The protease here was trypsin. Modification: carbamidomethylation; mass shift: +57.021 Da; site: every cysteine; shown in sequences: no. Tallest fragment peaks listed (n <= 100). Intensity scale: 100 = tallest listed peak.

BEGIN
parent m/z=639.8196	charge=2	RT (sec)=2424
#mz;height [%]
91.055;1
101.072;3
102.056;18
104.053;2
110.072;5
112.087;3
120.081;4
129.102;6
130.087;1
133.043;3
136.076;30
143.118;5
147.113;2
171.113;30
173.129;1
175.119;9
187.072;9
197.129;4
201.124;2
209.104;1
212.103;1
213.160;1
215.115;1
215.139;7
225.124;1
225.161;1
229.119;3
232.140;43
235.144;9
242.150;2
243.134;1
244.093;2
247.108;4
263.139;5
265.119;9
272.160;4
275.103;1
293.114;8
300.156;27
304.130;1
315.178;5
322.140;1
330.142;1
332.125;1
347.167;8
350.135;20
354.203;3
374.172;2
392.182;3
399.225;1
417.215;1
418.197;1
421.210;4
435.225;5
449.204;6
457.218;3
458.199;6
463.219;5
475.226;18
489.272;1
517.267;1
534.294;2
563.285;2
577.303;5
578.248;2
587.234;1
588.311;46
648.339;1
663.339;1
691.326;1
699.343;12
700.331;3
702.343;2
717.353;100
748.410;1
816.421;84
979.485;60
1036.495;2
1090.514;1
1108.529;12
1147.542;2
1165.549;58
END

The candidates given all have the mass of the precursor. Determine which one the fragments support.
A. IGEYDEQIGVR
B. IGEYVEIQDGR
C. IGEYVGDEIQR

B: IGEYVEIQDGR.

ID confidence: confident, 99%
Marked peaks: y6 = 717.353 | y7 = 816.421 | y8 = 979.485 | y10 = 1165.549 | y5 = 588.311 | y2 = 232.140 | imm Y = 136.076 | b2 = 171.113 | b3 = 300.156 | internal GEY = 350.135 | y4 = 475.226 | imm E = 102.056 | y6-18 = 699.343 | y9 = 1108.529 | internal GE = 187.072 | internal EY-28 = 265.119 | internal YV-28 = 235.144 | y1 = 175.119 | internal EY = 293.114 | y3 = 347.167 | internal EI-28 = 215.139 | internal GEYV = 449.204 | y4-17 = 458.199 | b4 = 463.219 | internal YV = 263.139 | a2 = 143.118 | a4 = 435.225 | a3 = 272.160 | internal VE = 229.119 | y4-18 = 457.218 | y6-17 = 700.331 | imm Q = 101.072 | imm R-17 = 112.087 | internal EYV = 392.182 | internal IQ = 242.150 | internal EYV-18 = 374.172 | y10-18 = 1147.542 | internal QD = 244.093 | internal VE-28 = 201.124 | b6 = 691.326 | y9-18 = 1090.514 | internal EI = 243.134 | y3-17 = 330.142 | internal GEY-18 = 332.125 | y2-17 = 215.115 | internal EY-18 = 275.103 | internal EI-18 = 225.124 | a6 = 663.339